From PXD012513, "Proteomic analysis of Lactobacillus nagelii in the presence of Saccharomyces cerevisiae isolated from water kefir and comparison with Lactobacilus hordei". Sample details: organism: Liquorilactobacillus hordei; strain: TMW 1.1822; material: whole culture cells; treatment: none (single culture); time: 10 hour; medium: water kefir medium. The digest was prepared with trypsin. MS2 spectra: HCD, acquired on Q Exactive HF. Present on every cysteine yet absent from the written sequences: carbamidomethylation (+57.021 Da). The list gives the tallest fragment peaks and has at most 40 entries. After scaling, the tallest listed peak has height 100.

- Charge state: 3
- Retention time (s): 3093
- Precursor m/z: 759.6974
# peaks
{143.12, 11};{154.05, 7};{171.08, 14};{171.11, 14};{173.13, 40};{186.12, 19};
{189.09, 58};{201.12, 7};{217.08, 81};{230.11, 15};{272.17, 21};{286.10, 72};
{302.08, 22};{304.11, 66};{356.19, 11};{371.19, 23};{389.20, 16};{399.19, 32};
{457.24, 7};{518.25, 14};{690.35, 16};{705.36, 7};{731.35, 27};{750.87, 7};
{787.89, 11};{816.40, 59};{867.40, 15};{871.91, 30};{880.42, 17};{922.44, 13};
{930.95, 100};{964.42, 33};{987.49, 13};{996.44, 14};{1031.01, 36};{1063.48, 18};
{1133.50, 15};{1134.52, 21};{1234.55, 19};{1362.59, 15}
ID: SESITQGLVQTHESSTNTTEK
Match confidence: very strong
Modified residues: none | Matched intensity: 77% | Backbone bonds with an ion: 11 of 20 | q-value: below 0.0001 | Protein match: Carboxypeptidase (BSQ49_07200, A0A3S6QPQ1) | Residues: 276-296 | Measured neutral mass: 2276.070 Da
Peak identities: 143.12 is internal-GL-CO; 171.11 is internal-GL; 173.13 is internal-SI-CO; 189.09 is a2; 201.12 is internal-SI; 217.08 is b2; 230.11 is internal-TQ; 286.10 is b3-H2O; 304.11 is b3; 399.19 is b4-H2O; 518.25 is b5; 731.35 is y13(2+); 787.89 is y14(2+); 816.40 is b8; 867.40 is y8; 871.91 is y16-NH3(2+); 880.42 is y16(2+); 922.44 is y17-NH3(2+); 930.95 is y17(2+); 987.49 is y18(2+); 996.44 is y9; 1031.01 is y19(2+); 1133.50 is y10; 1234.55 is y11; 1362.59 is y12